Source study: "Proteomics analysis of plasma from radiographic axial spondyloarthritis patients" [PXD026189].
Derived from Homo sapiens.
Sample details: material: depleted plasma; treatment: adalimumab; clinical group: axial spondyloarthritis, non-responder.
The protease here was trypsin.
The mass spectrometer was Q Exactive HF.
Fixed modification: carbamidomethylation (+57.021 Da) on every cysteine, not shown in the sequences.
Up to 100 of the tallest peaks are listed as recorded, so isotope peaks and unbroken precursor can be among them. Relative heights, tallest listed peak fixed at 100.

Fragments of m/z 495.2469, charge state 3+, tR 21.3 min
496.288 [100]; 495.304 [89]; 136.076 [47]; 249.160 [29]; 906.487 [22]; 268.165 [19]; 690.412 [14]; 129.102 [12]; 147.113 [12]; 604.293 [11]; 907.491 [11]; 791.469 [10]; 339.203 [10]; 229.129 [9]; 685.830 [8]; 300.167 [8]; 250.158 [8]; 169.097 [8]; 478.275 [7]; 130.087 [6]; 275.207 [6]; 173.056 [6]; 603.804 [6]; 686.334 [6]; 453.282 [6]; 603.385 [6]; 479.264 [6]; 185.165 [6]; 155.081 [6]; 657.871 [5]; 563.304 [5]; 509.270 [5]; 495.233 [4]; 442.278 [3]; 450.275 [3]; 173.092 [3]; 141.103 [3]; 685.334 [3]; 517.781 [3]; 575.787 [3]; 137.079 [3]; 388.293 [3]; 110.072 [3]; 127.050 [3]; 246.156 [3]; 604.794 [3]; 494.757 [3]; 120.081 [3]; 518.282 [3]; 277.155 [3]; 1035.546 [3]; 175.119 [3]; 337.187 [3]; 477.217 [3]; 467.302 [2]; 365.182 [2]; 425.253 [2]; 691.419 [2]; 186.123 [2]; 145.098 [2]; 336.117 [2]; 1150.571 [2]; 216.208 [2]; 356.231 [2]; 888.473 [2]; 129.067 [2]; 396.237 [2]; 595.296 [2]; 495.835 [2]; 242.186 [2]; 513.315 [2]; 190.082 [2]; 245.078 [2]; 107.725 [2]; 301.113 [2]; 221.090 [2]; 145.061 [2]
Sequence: IYGN(deam)Q(deam)DTSSQLKK
Confidence in the match: 95%
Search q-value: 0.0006 | From protein: Inter-alpha-trypsin inhibitor heavy chain H2 (ITIH2, P19823) | Taxon: Homo sapiens
Fragment ions:
| m/z | ion |
|---|---|
| 147.11 | y1 |
| 275.21 | y2 |
| 388.29 | y3 |
| 603.39 | y5 |
| 690.41 | y6 |
| 791.47 | y7 |
| 396.24 | y7++ |
| 906.49 | y8 |
| 1035.55 | y9 |
| 1150.57 | y10 |
| 575.79 | y10++ |
| 604.29 | y11++ |
| 685.83 | y12++ |
| 277.16 | b2 |
| 129.10 | y1-H2O |
| 130.09 | y1-NH3 |
| 888.47 | y8-H2O |
| 509.27 | y9-H2O++ |
| 595.30 | y11-H2O++ |
| 249.16 | a2 |
| 145.06 | internal-GN(deam)-CO |
| 173.06 | internal-GN(deam) |
| 242.19 | internal-LK |
| 245.08 | internal-N(deam)Q(deam) |
| 136.08 | imm. Y |
| 137.08 | imm. Y M+1 |
| 604.79 | y11++ M+1 |
| 686.33 | y12++ M+1 |
| 691.42 | y6 M+1 |
| 907.49 | y8 M+1 |